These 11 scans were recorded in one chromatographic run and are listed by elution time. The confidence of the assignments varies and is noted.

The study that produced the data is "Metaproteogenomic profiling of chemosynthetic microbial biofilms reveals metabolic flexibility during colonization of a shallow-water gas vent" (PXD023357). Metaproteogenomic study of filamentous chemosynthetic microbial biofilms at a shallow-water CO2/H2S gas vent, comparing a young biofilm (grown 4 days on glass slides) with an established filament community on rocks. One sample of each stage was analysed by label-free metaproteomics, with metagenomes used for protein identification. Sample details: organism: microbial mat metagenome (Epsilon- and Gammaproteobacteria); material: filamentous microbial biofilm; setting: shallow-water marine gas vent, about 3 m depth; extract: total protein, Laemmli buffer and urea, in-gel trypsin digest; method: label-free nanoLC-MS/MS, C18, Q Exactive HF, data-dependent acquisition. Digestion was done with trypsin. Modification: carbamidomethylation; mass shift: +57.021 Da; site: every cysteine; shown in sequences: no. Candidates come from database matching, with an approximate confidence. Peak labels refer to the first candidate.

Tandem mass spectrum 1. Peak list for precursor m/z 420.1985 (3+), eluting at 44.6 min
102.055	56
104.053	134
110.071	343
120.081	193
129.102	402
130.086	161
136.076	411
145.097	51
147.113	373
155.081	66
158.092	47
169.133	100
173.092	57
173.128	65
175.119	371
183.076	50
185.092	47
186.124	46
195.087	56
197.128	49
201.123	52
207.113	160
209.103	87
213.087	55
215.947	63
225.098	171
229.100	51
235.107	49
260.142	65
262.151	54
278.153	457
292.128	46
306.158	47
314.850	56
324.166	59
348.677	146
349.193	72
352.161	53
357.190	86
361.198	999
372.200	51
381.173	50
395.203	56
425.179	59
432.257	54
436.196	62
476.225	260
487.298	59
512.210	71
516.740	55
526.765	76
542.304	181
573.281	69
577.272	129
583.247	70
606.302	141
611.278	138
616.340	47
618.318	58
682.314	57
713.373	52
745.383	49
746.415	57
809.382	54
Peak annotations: 361.198 y2, 175.119 y1, 110.071 imm H, 476.225 y3, 611.278 b6, 577.272 y4, 425.179 internal-HATD, 324.166 b3, 682.314 b7, 395.203 b4, 306.158 b3-H2O, 158.092 y1-NH3
Possible identities:
- VSHATDATDWR | 95%

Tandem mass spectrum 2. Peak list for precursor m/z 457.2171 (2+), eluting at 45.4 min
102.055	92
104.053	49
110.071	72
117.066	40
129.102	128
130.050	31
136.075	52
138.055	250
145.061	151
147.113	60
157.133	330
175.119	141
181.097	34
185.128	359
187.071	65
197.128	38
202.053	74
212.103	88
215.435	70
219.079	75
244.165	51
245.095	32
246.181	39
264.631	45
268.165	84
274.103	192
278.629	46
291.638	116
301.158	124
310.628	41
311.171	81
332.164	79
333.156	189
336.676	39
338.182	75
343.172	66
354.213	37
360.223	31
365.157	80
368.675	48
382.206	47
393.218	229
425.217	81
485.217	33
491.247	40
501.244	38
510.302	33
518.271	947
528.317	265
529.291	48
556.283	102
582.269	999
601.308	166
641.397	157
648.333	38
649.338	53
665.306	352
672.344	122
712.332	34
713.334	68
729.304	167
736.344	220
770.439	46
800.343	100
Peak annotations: 582.269 y4, 518.271 y4-CH4SO, 185.128 b2, 665.306 y5-CH4SO, 157.133 a2, 736.344 y6-CH4SO, 333.156 y5-CH4SO^2, 729.304 y5, 175.119 y1, 291.638 y4^2, 800.343 y6, 268.165 b3-CH4SO, 425.217 precursor-CH4SO^2, 365.157 y5^2, 332.164 b3, 338.182 y2, 136.075 imm Y, 104.053 imm M, 485.217 y3
Possible identities:
- LAM[Oxidation]PM[Oxidation]YR | 90%

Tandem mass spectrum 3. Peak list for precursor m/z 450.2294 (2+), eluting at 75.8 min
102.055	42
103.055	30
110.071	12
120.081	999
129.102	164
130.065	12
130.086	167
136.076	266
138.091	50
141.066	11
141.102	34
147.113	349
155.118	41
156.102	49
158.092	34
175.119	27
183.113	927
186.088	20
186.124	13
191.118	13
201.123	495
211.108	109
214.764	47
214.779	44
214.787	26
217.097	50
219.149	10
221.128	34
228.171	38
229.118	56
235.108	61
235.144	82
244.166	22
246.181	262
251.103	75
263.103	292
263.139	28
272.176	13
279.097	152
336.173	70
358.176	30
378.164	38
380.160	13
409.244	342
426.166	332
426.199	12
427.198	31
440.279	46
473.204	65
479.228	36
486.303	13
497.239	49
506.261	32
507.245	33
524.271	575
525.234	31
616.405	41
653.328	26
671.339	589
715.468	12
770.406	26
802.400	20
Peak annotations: 120.081 imm F, 671.339 y5, 524.271 y4, 201.123 a2, 147.113 y1, 409.244 y3, 426.166 internal-FDY, 263.103 internal-FD, 136.076 imm Y, 246.181 y2, 130.086 y1-NH3, 129.102 y1-H2O, 279.097 internal-DY, 211.108 b2-H2O, 235.144 internal-YV-CO, 251.103 internal-DY-CO, 336.173 y5^2, 473.204 b4-H2O, 235.108 internal-FD-CO, 229.118 b2, 102.055 a1, 228.171 y2-H2O, 378.164 internal-DYV, 507.245 y4-NH3, 506.261 y4-H2O, 525.234 internal-VFDY, 358.176 b3-H2O, 263.139 internal-YV, 653.328 y5-H2O, 770.406 y6
Possible identities:
- EVFDYVK | 95%

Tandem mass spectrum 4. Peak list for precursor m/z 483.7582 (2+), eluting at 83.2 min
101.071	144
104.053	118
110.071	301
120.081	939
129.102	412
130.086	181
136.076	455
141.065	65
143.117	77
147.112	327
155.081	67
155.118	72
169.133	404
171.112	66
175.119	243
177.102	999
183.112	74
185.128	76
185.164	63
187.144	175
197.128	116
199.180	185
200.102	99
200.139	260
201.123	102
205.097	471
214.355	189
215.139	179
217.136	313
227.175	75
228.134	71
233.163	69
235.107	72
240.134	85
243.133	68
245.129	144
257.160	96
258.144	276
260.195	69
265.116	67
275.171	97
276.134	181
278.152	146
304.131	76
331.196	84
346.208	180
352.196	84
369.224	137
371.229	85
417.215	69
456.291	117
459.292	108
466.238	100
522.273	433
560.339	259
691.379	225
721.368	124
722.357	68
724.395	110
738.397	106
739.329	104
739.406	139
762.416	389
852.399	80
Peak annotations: 177.102 a2, 120.081 imm F, 205.097 b2, 129.102 y1-H2O, 762.416 y7, 147.112 y1, 258.144 y2-NH3, 560.339 y5, 691.379 y6, 276.134 b3, 130.086 y1-NH3, 346.208 y3, 215.139 internal-TL, 187.144 internal-TL-CO, 101.071 imm Q, 104.053 imm M, 197.128 internal-TL-H2O, 459.292 y4, 200.102 internal-AQ, 275.171 y2, 257.160 y2-H2O, 304.131 internal-AMT, 185.128 internal-LA, 417.215 internal-AMTL
Possible identities:
- GFAMTLAQK | 99%

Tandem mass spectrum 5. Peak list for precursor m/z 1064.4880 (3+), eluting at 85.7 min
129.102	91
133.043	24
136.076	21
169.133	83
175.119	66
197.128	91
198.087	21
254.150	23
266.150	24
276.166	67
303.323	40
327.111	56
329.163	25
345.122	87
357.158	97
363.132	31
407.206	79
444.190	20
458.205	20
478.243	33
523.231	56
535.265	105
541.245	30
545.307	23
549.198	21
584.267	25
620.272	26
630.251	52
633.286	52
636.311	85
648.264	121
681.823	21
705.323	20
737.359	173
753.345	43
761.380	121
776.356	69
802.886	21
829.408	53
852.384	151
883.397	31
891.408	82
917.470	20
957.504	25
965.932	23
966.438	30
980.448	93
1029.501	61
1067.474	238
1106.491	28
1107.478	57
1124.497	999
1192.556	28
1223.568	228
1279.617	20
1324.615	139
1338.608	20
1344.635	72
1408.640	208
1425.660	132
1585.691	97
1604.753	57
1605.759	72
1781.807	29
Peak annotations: no assignments
Possible identities: unidentified
A peptide near this m/z would explain some peaks: ASGM[Oxidation]EGVKPGVYSEPVCTTVGSQDTTGAMTR, 3+, precursor 1063.82. Ions: 175.119 y1, 276.166 y2, 363.132 b4, 407.206 y3, 478.243 y4, 535.265 y5, 549.198 b6, 636.311 y6, 648.264 b7, 737.359 y7, 776.356 b8, 852.384 y8, 980.448 y9, 1029.501 b11, 1067.474 y10, 1124.497 y11, 1223.568 y12, 1324.615 y13, 1408.640 b14, 1425.660 y14, 1585.691 y15, 1604.753 b16, 1781.807 y17

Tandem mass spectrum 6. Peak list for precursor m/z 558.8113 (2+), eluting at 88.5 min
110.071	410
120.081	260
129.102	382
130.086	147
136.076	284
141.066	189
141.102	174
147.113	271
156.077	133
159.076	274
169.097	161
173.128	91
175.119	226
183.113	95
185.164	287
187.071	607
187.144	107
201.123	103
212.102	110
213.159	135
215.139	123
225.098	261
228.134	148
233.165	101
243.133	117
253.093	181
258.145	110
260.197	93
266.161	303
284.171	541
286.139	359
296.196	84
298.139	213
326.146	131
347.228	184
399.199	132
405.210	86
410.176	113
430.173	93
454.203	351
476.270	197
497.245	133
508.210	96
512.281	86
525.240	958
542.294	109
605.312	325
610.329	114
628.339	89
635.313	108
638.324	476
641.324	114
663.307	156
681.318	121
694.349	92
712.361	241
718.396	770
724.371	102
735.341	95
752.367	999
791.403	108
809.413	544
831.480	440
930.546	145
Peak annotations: 718.396 y6, 187.071 b2, 831.480 y7, 129.102 y1-H2O, 286.139 b3, 605.312 y5, 159.076 a2, 147.113 y1, 476.270 y4, 347.228 y3, 130.086 y1-NH3, 930.546 y8, 258.145 a3, 260.197 y2
Possible identities:
- GEVIIEESLK | 99%

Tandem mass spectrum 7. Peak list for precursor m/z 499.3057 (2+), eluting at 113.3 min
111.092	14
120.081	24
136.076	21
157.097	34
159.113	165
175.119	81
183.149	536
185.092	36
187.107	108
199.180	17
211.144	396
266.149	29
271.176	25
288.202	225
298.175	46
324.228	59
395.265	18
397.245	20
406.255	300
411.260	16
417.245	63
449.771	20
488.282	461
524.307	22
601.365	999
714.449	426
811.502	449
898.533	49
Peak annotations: 601.365 y5, 183.149 internal-PL-CO, 488.282 y4, 811.502 y7, 714.449 y6, 211.144 internal-PL, 406.255 y7^2, 288.202 y2, 159.113 a2, 187.107 b2, 175.119 y1, 417.245 y3, 324.228 internal-PLI, 898.533 y8, 298.175 internal-SPL, 185.092 internal-SP, 157.097 internal-SP-CO, 266.149 b3-H2O, 271.176 y2-NH3, 524.307 internal-PLIAE, 397.245 b4, 449.771 y8^2, 395.265 internal-PLIA, 411.260 internal-SPLI
Possible identities:
- VSPLIAELR | 99%

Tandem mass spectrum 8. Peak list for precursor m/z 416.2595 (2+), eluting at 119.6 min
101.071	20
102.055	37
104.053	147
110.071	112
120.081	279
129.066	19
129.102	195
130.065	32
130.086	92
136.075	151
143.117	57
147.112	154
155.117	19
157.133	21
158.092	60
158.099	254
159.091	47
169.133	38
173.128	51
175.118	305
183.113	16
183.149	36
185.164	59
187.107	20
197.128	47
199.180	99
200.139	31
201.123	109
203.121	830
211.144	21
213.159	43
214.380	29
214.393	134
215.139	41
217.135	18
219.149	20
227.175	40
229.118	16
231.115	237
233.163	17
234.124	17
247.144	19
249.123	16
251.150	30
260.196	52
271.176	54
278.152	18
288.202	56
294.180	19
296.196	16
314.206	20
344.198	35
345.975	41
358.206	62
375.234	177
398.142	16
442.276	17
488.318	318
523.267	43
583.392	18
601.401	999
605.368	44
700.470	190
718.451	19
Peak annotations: 601.401 y5, 203.121 a2, 488.318 y4, 175.118 y1, 231.115 b2, 700.470 y6, 375.234 y3, 104.053 imm M, 201.123 internal-LS, 199.180 internal-LL-CO, 358.206 y3-NH3, 158.092 y1-NH3, 185.164 internal-VL-CO, 288.202 y2, 271.176 y2-NH3, 173.128 internal-LS-CO, 213.159 internal-VL, 227.175 internal-LL, 344.198 b3, 314.206 internal-LLS, 583.392 y5-H2O, 183.113 internal-LS-H2O, 296.196 internal-LLS-H2O
Possible identities:
- MVLLSLR | 45%
- MVIISIR | 45%

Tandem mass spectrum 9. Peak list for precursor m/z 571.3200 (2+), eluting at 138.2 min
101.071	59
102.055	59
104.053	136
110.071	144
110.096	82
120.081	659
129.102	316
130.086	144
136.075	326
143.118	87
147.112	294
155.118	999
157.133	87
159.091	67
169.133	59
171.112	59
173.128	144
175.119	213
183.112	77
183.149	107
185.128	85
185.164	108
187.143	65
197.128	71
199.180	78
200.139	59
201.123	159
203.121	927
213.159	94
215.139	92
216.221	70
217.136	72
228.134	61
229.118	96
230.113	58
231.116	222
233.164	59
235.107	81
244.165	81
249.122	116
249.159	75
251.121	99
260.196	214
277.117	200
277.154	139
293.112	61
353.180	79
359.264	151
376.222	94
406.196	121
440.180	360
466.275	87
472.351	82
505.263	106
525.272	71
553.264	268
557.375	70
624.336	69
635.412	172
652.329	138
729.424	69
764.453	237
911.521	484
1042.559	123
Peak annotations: 203.121 a2, 120.081 imm F, 911.521 y7, 440.180 internal-FEY, 136.075 imm Y, 129.102 y1-H2O, 147.112 y1, 553.264 internal-FEYL, 764.453 y6, 231.116 b2, 260.196 y2, 277.117 internal-FE, 635.412 y5, 359.264 y3, 130.086 y1-NH3, 277.154 internal-YL, 104.053 imm M, 1042.559 y8, 406.196 internal-EYL, 249.122 internal-FE-CO, 185.164 internal-LV-CO, 505.263 internal-EYLV, 376.222 internal-YLV, 213.159 internal-LV, 472.351 y4, 249.159 internal-YL-CO, 293.112 internal-EY, 102.055 imm E
Possible identities:
- VMFEYLVIK | 99%

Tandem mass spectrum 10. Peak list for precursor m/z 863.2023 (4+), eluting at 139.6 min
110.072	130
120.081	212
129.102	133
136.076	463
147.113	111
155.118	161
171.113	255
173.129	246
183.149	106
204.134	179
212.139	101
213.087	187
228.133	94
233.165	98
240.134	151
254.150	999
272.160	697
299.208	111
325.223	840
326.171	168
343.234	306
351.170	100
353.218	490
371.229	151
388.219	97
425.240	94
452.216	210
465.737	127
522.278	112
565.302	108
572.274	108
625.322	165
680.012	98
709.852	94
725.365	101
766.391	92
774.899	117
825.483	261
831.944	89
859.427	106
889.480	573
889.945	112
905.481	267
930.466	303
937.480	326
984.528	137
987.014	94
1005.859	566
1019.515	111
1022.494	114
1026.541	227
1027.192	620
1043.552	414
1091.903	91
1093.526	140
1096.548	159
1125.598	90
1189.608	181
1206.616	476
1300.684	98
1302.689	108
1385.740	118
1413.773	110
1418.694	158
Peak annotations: no assignments
Possible identities: unassigned

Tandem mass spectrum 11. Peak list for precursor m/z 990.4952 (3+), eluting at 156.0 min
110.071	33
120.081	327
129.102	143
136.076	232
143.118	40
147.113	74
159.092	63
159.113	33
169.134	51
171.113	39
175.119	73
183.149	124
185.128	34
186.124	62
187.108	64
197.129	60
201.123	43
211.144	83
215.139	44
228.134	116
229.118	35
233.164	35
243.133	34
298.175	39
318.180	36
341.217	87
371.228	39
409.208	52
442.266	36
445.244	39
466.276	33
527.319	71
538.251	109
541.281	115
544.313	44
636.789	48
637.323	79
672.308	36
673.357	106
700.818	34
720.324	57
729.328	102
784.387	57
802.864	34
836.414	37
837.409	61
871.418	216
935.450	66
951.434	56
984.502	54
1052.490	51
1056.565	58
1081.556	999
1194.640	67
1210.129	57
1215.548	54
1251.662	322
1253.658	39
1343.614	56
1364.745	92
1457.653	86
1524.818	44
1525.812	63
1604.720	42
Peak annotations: 1081.556 y9, 120.081 imm F, 1251.662 y11, 136.076 imm Y, 871.418 y7, 129.102 y1-H2O, 541.281 y9^2, 538.251 y4, 673.357 internal-PISFVE, 1364.745 y12, 211.144 b2-NH3, 637.323 y5, 147.113 y1, 1194.640 y10, 784.387 y6, 984.502 y8, 409.208 y3, 544.313 internal-PISFV, 201.123 internal-IS, 143.118 internal-LG-CO, 445.244 internal-PISF, 171.113 internal-LG, 298.175 internal-PIS, 318.180 internal-GFL, 229.118 internal-VE, 110.071 imm H
Possible identities:
- KVENTGAHDTYGAGGFLGIPISFVEFDK | 90%